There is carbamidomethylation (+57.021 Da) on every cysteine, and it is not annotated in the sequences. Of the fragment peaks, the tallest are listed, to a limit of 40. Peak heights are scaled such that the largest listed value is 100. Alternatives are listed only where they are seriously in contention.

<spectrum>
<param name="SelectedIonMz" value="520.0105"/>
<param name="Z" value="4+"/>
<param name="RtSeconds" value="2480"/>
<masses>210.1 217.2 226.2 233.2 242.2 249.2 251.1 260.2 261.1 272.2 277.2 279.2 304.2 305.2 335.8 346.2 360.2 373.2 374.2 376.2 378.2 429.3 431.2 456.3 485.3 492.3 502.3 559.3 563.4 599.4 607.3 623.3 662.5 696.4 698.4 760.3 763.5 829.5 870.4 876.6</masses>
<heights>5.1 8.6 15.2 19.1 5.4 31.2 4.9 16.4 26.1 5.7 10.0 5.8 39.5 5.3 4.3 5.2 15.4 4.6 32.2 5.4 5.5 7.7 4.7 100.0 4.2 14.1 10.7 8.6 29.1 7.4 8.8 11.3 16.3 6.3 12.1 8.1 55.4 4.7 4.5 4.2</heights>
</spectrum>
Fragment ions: no assignments
Candidate: none found

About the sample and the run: Digestion: trypsin. Ion dissociation was performed by HCD. Expect fragment mass errors of up to 0.5 m/z.